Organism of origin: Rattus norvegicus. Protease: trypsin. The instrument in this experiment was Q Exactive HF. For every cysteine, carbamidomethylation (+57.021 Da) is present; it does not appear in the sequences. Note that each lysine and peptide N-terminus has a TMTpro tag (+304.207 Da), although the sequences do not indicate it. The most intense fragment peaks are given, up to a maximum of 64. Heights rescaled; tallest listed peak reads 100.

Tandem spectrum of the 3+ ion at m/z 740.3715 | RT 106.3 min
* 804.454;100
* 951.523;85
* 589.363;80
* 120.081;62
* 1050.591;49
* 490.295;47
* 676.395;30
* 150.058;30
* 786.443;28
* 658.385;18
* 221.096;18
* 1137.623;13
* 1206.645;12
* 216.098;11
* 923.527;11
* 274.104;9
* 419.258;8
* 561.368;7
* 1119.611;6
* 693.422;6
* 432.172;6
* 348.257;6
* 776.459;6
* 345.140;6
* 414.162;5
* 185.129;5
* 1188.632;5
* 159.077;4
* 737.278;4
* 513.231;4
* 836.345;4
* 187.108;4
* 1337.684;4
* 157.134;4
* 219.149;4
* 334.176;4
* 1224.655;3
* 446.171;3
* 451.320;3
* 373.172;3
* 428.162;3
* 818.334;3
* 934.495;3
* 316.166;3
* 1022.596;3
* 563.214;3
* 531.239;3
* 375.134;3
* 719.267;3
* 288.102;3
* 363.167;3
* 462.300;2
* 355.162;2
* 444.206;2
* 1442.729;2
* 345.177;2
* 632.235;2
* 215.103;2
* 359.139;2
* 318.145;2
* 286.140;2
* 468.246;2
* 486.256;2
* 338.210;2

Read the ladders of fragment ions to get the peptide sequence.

The uncharged mass of the precursor at m/z 740.3715 (3+) is 2218.093 Da.

In the y series, reading runs from the C-terminus and begins at water plus a proton (19.018):
y1 150.058: +131.040 = M
y2 221.096: +71.038 = A
y3 334.176: +113.080 = L/I
From the last y ion to the intact peptide (MH+): 1884.92 = a gap, not read here

b series from the N-terminal end, starting value H+ (1.007):
b1 419.258: +418.251 = N with the terminal +304.21
b2 490.295: +71.037 = A
b3 589.363: +99.068 = V
b4 676.395: +87.032 = S
b5 804.454: +128.059 = Q
b6 951.523: +147.069 = F
b7 1050.591: +99.068 = V
b8 1137.623: +87.032 = S
b9 1224.655: +87.032 = S
b11 1442.729: +218.074 = a gap that could be A + M(+15.99), or M + S

Between the cleavages of b 1442.729 and y 334.176, by the precursor mass: 443.20 = a gap, not read here

So far the sequence reads NAVSQFVSS<218.074><443.20>LAM, with masses in place of the unread parts. Each L may be isoleucine.

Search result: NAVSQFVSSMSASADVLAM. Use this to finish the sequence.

MS accounts for the 218.074 gap (calc. 218.073).
ASADV accounts for the 443.20 gap (calc. 443.202).
The peptide's calculated mass is 2218.093 Da.

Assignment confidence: very strong, 99%
Marked peaks:
150.058	y1
221.096	y2
334.176	y3
419.258	b1
490.295	b2
589.363	b3
676.395	b4
804.454	b5
951.523	b6
1050.591	b7
1137.623	b8
1224.655	b9
1442.729	b11
658.385	b4-H2O
786.443	b5-H2O
934.495	b6-NH3
1119.611	b8-H2O
1206.645	b9-H2O
1337.684	b10-H2O
462.300	a2
561.368	a3
776.459	a5
923.527	a6
1022.596	a7
157.134	internal LA-CO
159.077	internal SA
185.129	internal LA
187.108	internal VS
215.103	internal DV
216.098	internal SQ
274.104	internal SAD
286.140	internal ADV
345.140	internal ASAD
363.167	internal SQF
373.172	internal SADV
120.081	immonium F